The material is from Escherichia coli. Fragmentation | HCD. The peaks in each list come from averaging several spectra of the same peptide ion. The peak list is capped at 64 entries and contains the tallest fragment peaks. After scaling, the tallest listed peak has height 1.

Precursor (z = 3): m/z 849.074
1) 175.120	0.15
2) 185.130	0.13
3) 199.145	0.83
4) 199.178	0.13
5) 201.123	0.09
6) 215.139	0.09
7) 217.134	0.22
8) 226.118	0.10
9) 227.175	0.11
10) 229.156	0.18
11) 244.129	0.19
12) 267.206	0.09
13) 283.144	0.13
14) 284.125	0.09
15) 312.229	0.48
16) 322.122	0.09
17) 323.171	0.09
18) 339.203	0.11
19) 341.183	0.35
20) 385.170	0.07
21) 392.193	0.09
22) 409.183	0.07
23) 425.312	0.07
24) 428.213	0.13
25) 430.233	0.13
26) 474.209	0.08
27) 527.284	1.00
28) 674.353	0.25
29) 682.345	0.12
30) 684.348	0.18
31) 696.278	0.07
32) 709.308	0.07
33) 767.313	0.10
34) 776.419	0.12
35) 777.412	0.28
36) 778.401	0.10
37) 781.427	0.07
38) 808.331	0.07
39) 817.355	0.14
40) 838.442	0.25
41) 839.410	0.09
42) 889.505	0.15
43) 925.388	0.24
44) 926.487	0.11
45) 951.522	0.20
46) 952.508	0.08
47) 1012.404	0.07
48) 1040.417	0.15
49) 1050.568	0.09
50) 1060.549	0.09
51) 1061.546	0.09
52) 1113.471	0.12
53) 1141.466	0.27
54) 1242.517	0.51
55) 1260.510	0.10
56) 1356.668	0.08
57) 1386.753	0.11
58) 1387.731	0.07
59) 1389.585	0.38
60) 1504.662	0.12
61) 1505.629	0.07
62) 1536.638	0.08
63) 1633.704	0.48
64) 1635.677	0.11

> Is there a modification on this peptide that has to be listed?
Yes. On the peptide: glutathionylation on C20.

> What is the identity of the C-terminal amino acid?
Arginine (R).

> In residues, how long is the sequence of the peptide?
A total of 22 residues.

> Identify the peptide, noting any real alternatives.
VVILSAGTGNPFFTTDSAAC[Glutathione]LR
Match confidence: confident

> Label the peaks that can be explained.
* 199.145 = b2
* 1242.517 = y9
* 312.229 = b3
* 1633.704 = y12
* 1389.585 = y10
* 1141.466 = y8
* 925.388 = y6
* 1040.417 = y7
* 175.120 = y1
* 817.355 = y12^2
* 1386.753 = b14-18
* 767.313 = y4
* 392.193 = int PFF
* 1536.638 = y11
* 425.312 = b4
* 1387.731 = b14-17
* 696.278 = y3